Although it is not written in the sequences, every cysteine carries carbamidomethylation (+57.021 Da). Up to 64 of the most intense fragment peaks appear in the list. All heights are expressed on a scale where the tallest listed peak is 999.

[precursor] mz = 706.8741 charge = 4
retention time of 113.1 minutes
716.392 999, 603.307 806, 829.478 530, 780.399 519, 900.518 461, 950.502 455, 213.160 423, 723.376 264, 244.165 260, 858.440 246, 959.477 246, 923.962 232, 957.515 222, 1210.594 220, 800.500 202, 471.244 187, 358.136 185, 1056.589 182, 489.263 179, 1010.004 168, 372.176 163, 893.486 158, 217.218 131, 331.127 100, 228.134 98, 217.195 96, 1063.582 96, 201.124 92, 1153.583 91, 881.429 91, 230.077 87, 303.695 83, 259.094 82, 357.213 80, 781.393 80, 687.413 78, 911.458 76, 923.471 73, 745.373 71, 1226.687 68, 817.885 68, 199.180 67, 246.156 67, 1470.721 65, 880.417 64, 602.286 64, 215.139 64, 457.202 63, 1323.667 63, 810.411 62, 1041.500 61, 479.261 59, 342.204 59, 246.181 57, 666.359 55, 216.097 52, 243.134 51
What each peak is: 246.181: y2; 489.263: y4; 603.307: y5; 716.392: y6; 829.478: y7; 900.518: y8; 213.160: b2; 342.204: b3; 471.244: b4; 602.286: b5; 357.213: y3-NH3; 358.136: internal NDQ; 372.176: internal LEE; 457.202: internal NDQV
Ranked matches: {"VLEEMGLETIGTHGTTAALALLNDQVK": 0.90}
Modifications: none; Precursor error: -0.5 ppm; Share of listed intensity explained: 43%; Bond coverage: 10 of 26; Protein match: UPF0210 protein SMU_73 (SMU_73, Q8DWH7); Residues: 284-310; Organism: Streptococcus mutans; Neutral mass: 2823.467 Da; Stretches of unproven order: V1-L2, G6-L19, D24-Q25, V26-K27
Looks chimeric with: IKSDSDVLVVIGIGGSYLGAR, charge 3, m/z 707.07; its peaks: 246.156: y2; 666.359: y6; 723.376: y7; 745.373: b7; 780.399: y8; 893.486: y9; 950.502: y10; 1056.589: b10

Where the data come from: Organism of origin: Streptococcus mutans serotype C. Conditions of this sample: material: cytoplasmic membrane; medium: Terleckyj defined medium; genotype: sfp deletion. The enzyme used for digestion was trypsin. The mass spectrometer used for acquisition was Q Exactive HF.